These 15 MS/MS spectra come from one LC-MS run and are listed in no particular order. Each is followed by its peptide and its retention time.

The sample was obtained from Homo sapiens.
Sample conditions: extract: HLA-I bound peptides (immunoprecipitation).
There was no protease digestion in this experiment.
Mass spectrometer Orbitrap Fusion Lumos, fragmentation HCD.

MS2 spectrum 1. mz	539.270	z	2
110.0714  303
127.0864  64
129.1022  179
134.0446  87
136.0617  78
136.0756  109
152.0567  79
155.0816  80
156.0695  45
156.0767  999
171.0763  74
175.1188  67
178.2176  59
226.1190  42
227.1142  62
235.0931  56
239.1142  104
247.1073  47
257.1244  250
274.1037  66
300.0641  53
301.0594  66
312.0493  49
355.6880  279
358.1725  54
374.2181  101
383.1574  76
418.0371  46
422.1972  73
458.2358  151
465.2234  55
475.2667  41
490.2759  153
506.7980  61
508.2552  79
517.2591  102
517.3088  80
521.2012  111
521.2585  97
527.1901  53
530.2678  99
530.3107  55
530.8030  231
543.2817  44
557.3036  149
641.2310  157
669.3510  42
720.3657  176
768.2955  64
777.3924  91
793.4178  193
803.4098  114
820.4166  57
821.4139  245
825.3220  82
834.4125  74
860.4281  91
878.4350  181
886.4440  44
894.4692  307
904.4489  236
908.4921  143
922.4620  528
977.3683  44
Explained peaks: 110.0714: imm. H, 136.0756: imm. Y, 156.0767: y1, 227.1142: b2-NH3, 239.1142: y2-H2O, 257.1244: y2, 358.1725: y3, 458.2358: b4, 530.2678: p-H2O^2, 557.3036: b5, 720.3657: b6, 793.4178: a7, 803.4098: b7-H2O, 821.4139: b7, 894.4692: a8, 904.4489: b8-H2O, 922.4620: b8
ID: SRVDVYTTH
ID confidence: 99%
Elution time: 29.5 minutes

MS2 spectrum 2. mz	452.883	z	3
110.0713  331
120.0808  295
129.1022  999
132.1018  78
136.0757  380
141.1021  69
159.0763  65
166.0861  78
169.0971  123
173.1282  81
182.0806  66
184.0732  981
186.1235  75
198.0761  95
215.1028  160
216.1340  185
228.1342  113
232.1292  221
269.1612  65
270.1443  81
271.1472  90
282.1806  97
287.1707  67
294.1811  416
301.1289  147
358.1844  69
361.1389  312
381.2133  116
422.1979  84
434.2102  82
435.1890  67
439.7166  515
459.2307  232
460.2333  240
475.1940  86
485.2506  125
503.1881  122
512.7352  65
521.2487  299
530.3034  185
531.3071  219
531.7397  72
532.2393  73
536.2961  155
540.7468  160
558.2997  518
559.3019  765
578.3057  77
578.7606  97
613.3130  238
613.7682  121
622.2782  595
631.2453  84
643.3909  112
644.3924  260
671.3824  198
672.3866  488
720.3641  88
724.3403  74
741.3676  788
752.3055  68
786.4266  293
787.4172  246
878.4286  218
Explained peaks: 110.0713: imm. H, 120.0808: imm. F, 136.0757: imm. Y, 173.1282: a2, 182.0806: y1, 439.7166: y6^2, 485.2506: y3, 503.1881: internal-SDYH, 512.7352: y7-NH3^2, 521.2487: y7^2, 578.7606: y8^2, 613.3130: y4, 613.7682: y9-NH3^2, 622.2782: y9^2, 724.3403: y5-NH3, 741.3676: y5, 878.4286: y6
ID: ISDYHQQFRY
ID confidence: 99%
Elution time: 44.6 minutes

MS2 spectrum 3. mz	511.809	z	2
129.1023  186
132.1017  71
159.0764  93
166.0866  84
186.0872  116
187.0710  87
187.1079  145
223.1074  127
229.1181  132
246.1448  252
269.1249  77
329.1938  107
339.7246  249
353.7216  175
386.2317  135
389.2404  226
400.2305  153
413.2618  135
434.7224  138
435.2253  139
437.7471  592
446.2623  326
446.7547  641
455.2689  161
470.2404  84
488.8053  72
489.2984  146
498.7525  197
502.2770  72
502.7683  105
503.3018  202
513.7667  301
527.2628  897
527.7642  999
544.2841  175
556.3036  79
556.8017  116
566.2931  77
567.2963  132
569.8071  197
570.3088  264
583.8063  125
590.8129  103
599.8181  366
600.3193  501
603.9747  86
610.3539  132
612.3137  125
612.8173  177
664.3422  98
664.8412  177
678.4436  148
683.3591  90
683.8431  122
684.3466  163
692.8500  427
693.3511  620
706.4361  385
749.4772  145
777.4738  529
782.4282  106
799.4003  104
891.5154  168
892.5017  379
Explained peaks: 132.1017: y1, 229.1181: y2-NH3, 246.1448: y2, 353.7216: b6^2, 389.2404: b7^2, 413.2618: b3, 437.7471: b8-NH3^2, 446.2623: b8^2, 610.3539: y6, 678.4436: a6, 706.4361: b6, 749.4772: a7, 777.4738: b7, 891.5154: b8
ID: KRQPPVANL
ID confidence: 99%
Elution time: 34.1 minutes

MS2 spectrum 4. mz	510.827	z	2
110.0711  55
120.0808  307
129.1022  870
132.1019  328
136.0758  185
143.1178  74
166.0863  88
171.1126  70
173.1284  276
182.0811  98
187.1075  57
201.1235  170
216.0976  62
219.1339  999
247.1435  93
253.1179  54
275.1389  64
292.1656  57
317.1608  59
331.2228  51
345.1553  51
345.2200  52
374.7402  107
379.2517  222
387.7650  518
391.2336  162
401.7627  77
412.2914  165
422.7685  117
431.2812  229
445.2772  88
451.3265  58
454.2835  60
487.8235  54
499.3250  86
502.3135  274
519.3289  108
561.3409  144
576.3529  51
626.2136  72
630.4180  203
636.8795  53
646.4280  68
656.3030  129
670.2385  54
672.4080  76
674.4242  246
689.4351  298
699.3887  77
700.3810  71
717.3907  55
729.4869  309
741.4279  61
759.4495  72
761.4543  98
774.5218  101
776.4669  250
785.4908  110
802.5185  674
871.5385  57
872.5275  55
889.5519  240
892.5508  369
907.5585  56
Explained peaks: 132.1019: y1, 136.0758: imm. Y, 143.1178: internal-GL-CO, 171.1126: internal-GL, 201.1235: y2-H2O, 219.1339: y2, 275.1389: b2-NH3, 292.1656: b2, 345.2200: b6^2, 391.2336: b3, 401.7627: b7^2, 412.2914: internal-KGLI, 445.2772: b8^2, 519.3289: b4, 576.3529: b5, 630.4180: y6, 672.4080: b6-NH3, 689.4351: b6, 729.4869: y7, 774.5218: a7, 785.4908: b7-NH3, 802.5185: b7, 871.5385: b8-H2O, 872.5275: b8-NH3, 889.5519: b8, 892.5508: y8
ID: KYVKGLISI
ID confidence: 99%
Elution time: 55.3 minutes

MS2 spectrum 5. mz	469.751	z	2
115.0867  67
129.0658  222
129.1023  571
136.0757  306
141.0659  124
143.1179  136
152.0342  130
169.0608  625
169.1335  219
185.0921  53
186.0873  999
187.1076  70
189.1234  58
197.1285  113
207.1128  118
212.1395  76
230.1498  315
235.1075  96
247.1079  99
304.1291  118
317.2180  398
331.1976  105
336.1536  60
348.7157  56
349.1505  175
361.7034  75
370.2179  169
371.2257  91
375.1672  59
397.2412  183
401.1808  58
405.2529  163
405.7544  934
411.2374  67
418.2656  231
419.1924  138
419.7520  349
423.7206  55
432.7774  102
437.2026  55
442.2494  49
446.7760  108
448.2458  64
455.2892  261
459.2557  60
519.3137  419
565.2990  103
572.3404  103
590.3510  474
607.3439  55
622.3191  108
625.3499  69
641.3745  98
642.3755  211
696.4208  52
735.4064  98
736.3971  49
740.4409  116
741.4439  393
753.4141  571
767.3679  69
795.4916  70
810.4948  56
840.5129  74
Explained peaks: 136.0757: imm. Y, 169.0608: b2-NH3, 186.0873: b2, 189.1234: y2, 317.2180: y3, 331.1976: internal-TTK, 336.1536: internal-YAT, 349.1505: b3, 418.2656: y4, 437.2026: internal-YATT, 519.3137: y5, 572.3404: y6-H2O, 590.3510: y6, 735.4064: y7-H2O, 753.4141: y7
ID: GQYATTKGI
ID confidence: 99%
Elution time: 34.4 minutes

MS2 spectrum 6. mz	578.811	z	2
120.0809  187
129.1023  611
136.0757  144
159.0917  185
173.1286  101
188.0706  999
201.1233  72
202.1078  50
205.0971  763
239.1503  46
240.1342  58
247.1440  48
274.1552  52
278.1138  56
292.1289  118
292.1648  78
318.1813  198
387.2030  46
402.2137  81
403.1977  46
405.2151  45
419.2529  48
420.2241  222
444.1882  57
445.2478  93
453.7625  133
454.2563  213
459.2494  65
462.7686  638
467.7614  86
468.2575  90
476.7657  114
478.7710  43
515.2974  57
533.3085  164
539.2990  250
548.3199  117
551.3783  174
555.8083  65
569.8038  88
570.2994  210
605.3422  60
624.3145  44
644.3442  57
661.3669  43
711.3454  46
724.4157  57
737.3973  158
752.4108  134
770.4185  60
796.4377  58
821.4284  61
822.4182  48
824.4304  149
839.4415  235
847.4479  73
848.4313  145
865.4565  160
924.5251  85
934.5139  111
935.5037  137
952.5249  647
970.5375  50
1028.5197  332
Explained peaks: 120.0809: imm. F, 136.0757: imm. Y, 159.0917: imm. W, 173.1286: internal-SL-CO, 201.1233: internal-SL, 205.0971: y1, 274.1552: b2-H2O, 292.1289: internal-YQ, 292.1648: b2, 318.1813: y2, 387.2030: y3-H2O, 402.2137: b3-H2O, 403.1977: b3-NH3, 405.2151: y3, 420.2241: b3, 467.7614: b8-H2O^2, 468.2575: b8-NH3^2, 476.7657: b8^2, 548.3199: b4, 569.8038: p-H2O^2, 570.2994: p-NH3^2, 605.3422: b5, 724.4157: a6, 737.3973: y6, 752.4108: b6, 821.4284: b7-H2O, 822.4182: b7-NH3, 839.4415: b7, 847.4479: y7-H2O, 848.4313: y7-NH3, 865.4565: y7, 924.5251: a8, 934.5139: b8-H2O, 935.5037: b8-NH3, 952.5249: b8, 1028.5197: y8
ID: KYQKGFSLW
ID confidence: 99%
Elution time: 62.6 minutes

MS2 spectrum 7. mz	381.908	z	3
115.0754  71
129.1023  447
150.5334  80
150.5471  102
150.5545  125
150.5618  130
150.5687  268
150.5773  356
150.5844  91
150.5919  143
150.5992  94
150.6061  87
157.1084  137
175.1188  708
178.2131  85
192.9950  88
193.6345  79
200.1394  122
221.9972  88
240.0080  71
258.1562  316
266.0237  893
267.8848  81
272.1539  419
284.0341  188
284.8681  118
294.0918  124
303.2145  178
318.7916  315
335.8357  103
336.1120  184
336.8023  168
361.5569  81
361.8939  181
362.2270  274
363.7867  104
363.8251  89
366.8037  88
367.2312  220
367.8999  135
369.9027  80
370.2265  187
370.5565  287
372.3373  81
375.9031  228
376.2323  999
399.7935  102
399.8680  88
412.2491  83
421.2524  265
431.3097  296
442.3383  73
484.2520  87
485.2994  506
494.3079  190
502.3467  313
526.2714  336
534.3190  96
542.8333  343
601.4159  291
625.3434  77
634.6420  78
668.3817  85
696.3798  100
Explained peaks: 157.1084: b2^2, 175.1188: y1, 272.1539: b4^2, 303.2145: y2, 375.9031: p-H2O^3, 376.2323: p-NH3^3, 412.2491: b7-H2O^2, 421.2524: b7^2, 431.3097: y3, 485.2994: b8^2, 494.3079: y8^2, 502.3467: y4, 526.2714: b4-NH3, 601.4159: y5, 625.3434: b5-NH3, 696.3798: b6-NH3
ID: RRTEVAKKR
ID confidence: 99%
Elution time: 17.2 minutes

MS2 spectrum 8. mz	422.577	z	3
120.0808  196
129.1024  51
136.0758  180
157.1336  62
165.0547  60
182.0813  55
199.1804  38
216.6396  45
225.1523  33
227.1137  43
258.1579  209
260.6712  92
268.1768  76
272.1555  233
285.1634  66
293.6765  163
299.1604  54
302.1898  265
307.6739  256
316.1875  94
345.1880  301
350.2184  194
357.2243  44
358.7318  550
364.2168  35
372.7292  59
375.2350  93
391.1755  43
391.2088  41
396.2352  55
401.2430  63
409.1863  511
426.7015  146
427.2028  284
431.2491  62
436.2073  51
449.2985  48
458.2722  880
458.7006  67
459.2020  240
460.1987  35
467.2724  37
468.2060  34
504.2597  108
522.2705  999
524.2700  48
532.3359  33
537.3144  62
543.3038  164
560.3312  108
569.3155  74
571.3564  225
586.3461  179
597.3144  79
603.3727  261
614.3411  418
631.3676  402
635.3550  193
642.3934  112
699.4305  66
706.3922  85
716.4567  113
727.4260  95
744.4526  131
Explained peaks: 120.0808: imm. F, 216.6396: b3^2, 258.1579: y2-CH4SO, 268.1768: b2-NH3, 272.1555: b4-NH3^2, 307.6739: b5-NH3^2, 316.1875: b5^2, 345.1880: y6-NH3^2, 357.2243: internal-ISR, 364.2168: b6-NH3^2, 372.7292: b6^2, 391.1755: y3-H2O, 401.2430: p-CH4SO^3, 409.1863: y3, 458.2722: y4-CH4SO, 504.2597: y4-H2O, 522.2705: y4, 532.3359: a4, 537.3144: y9-CH4SO^2, 543.3038: b4-NH3, 560.3312: b4, 569.3155: y9^2, 571.3564: y5-CH4SO, 603.3727: a5, 614.3411: b5-NH3, 631.3676: b5, 635.3550: y5, 642.3934: y6-CH4SO, 706.3922: y6, 716.4567: a6, 727.4260: b6-NH3, 744.4526: b6
ID: KRFQAIISRM[Oxidation]
ID confidence: 99%
Elution time: 35.0 minutes

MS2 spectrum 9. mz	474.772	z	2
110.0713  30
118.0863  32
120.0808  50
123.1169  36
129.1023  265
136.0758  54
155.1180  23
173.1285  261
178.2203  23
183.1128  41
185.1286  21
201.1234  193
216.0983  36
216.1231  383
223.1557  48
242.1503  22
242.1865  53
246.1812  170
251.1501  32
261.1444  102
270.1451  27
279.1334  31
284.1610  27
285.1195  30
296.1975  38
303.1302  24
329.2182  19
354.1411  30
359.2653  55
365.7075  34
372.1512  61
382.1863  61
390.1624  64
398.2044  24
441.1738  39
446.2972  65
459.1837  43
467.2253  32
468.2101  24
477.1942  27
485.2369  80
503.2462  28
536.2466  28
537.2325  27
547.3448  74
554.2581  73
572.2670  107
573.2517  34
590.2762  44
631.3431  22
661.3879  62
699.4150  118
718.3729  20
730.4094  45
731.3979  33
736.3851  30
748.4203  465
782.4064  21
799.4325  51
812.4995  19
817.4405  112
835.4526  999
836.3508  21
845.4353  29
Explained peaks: 118.0863: y1, 173.1285: a2, 183.1128: b2-H2O, 201.1234: b2, 216.0983: internal-NT, 242.1865: internal-LK, 246.1812: y2, 270.1451: b3-H2O, 285.1195: internal-SNT-H2O, 303.1302: internal-SNT, 329.2182: internal-SLK, 359.2653: y3, 365.7075: y7-H2O^2, 390.1624: internal-SSNT, 446.2972: y4, 485.2369: b5-H2O, 503.2462: b5, 547.3448: y5, 572.2670: b6-H2O, 573.2517: b6-NH3, 590.2762: b6, 661.3879: y6, 730.4094: y7-H2O, 731.3979: y7-NH3, 748.4203: y7, 817.4405: y8-H2O, 835.4526: y8
ID: ISSNTSLKV
ID confidence: 98%
Elution time: 41.8 minutes

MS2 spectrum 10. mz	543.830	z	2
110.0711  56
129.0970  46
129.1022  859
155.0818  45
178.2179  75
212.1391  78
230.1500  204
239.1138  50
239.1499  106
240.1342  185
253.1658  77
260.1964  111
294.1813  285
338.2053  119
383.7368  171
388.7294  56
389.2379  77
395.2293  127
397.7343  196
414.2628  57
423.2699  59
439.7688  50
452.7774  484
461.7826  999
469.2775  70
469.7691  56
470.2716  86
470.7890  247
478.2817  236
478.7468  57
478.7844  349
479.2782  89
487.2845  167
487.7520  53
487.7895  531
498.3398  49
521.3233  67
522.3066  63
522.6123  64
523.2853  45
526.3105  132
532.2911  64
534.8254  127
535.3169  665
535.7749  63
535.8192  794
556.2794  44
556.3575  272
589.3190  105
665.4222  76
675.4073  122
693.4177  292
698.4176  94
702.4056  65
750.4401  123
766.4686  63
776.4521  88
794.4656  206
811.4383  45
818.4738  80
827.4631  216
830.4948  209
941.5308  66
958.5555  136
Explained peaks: 239.1499: b2-H2O, 240.1342: b2-NH3, 260.1964: y2, 389.2379: y3, 469.2775: b8-H2O^2, 469.7691: b8-NH3^2, 478.2817: b8^2, 498.3398: b4, 534.8254: p-H2O^2, 535.3169: p-NH3^2, 535.8192: p-NH3^2 isotope, 589.3190: y5, 698.4176: b6, 702.4056: y6, 827.4631: b7, 830.4948: y7, 941.5308: y8-NH3, 958.5555: y8
ID: KQKIAEEKI
ID confidence: 99%
Elution time: 23.6 minutes

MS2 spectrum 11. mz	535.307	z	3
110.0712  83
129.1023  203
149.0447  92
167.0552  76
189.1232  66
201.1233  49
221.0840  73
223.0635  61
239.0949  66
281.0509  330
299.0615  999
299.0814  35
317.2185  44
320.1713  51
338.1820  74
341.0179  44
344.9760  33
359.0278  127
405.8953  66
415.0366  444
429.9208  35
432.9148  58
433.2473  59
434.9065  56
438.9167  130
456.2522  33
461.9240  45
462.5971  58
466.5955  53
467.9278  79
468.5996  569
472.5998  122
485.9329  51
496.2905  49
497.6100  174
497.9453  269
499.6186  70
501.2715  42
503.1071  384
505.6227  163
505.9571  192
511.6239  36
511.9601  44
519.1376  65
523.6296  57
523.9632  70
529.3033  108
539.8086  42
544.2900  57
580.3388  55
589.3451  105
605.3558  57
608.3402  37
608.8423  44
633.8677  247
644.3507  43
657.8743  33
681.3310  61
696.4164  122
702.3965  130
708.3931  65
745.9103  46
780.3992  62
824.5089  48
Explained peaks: 110.0712: imm. H, 189.1232: y2, 201.1233: b2, 317.2185: y3, 320.1713: b3-H2O, 338.1820: b3, 468.5996: y14^3, 497.6100: y15^3, 497.9453: y15^3 isotope, 529.3033: p-H2O^3, 605.3558: y12^2, 633.8677: y13^2, 644.3507: b13^2, 681.3310: b7, 696.4164: y7, 702.3965: y14^2, 708.3931: b14^2, 745.9103: y15^2, 780.3992: b8, 824.5089: y8
ID: LSHGSAQVKGHGKKVA
ID confidence: 99%
Elution time: 18.8 minutes

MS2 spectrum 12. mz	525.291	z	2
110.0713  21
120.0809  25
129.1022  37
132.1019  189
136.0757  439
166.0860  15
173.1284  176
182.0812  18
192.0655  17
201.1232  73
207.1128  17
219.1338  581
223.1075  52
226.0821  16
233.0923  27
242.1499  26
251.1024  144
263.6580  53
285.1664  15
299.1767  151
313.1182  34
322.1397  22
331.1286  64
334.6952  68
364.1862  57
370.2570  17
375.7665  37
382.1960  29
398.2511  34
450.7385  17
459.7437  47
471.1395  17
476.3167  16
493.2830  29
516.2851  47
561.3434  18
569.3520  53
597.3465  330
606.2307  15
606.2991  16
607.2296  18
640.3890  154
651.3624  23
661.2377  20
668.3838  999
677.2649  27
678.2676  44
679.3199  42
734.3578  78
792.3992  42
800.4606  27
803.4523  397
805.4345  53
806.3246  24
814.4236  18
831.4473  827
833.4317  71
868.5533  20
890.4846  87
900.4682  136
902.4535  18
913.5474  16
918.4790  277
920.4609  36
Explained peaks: 132.1019: y1, 136.0757: imm. Y, 201.1232: y2-H2O, 219.1338: y2, 223.1075: internal-YS-CO, 233.0923: internal-YS-H2O, 242.1499: internal-QI, 251.1024: internal-YS, 263.6580: b4^2, 285.1664: b2, 299.1767: b5^2, 322.1397: internal-AYS, 334.6952: b6^2, 364.1862: y3-H2O, 370.2570: a3, 382.1960: y3, 398.2511: b3, 450.7385: b8-H2O^2, 459.7437: b8^2, 516.2851: p-H2O^2, 569.3520: a5, 597.3465: b5, 640.3890: a6, 651.3624: b6-NH3, 668.3838: b6, 803.4523: a7, 814.4236: b7-NH3, 831.4473: b7, 890.4846: a8, 900.4682: b8-H2O, 918.4790: b8
ID: RQIQAAYSI
ID confidence: 99%
Another precursor seems to contribute: RQFSSQVSI (2+, m/z 526.28): 606.2991: b5, 734.3578: b6, 833.4317: b7, 920.4609: b8
Elution time: 48.7 minutes

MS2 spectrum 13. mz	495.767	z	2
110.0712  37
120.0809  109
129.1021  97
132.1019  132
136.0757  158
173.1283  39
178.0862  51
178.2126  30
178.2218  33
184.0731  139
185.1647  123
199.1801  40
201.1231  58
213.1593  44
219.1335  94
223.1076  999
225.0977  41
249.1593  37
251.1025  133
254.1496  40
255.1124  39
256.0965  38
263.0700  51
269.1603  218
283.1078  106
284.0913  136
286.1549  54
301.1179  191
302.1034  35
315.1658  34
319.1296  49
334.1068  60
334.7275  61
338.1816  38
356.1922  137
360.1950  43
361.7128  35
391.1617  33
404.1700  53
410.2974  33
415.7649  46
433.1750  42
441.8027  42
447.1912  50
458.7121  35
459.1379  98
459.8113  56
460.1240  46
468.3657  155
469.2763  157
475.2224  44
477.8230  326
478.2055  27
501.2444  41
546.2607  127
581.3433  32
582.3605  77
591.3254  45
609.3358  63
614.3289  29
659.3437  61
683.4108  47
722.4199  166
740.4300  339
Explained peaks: 110.0712: imm. H, 132.1019: y1, 136.0757: imm. Y, 173.1283: internal-LS-CO, 201.1231: internal-LS, 223.1076: a2, 225.0977: internal-SH, 251.1025: b2, 269.1603: y2, 338.1816: y3-H2O, 356.1922: y3, 361.7128: y7-H2O^2, 391.1617: b4-H2O, 469.2763: y4, 582.3605: y5, 683.4108: y6, 722.4199: y7-H2O, 740.4300: y7
ID: SYGTILSHI
ID confidence: 99%
Elution time: 67.9 minutes

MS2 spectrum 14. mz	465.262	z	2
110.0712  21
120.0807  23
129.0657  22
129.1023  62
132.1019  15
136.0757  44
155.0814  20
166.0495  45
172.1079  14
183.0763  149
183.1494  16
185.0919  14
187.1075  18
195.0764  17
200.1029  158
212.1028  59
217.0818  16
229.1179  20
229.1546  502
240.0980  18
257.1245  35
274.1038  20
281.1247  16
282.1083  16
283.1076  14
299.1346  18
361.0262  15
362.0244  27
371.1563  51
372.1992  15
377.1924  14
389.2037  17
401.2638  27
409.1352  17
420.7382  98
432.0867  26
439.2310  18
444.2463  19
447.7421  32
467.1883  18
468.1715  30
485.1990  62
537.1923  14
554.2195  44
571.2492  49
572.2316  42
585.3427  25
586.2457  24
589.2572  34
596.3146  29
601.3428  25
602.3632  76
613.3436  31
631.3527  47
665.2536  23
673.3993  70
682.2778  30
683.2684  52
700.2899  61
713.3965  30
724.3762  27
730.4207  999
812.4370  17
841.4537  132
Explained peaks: 129.0657: internal-GA, 172.1079: a2, 183.0763: b2-NH3, 200.1029: b2, 229.1179: y2-NH3, 240.0980: b3-NH3, 257.1245: b3, 372.1992: internal-GASR, 420.7382: y8-H2O^2, 602.3632: y5, 673.3993: y6, 713.3965: y7-NH3, 730.4207: y7, 812.4370: b8, 841.4537: y8-NH3
ID: AQGASRLQV
ID confidence: 99%
Elution time: 37.0 minutes

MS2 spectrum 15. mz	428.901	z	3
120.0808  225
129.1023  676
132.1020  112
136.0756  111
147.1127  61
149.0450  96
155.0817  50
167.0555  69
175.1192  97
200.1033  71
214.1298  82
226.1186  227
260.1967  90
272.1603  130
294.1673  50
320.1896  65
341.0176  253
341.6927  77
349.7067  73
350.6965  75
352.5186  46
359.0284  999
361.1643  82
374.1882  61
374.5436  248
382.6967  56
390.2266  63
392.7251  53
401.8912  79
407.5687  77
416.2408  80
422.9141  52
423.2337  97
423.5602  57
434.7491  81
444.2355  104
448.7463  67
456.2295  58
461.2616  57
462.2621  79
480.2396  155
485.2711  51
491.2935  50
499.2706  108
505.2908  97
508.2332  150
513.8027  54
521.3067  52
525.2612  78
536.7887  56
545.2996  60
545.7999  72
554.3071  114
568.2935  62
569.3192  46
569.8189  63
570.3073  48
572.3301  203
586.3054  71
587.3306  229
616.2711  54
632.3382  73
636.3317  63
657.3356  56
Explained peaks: 120.0808: imm. F, 132.1020: y1, 214.1298: b2, 260.1967: y2, 361.1643: b3, 382.6967: b6^2, 407.5687: p-CH4SO^3, 444.2355: b4-CH4SO, 456.2295: b7^2, 480.2396: a4, 508.2332: b4, 521.3067: y4, 568.2935: b9-H2O^2, 572.3301: b5-CH4SO, 632.3382: y5-NH3, 636.3317: b5
ID: GRM[Oxidation]FKQFNKL
ID confidence: 99%
Elution time: 38.4 minutes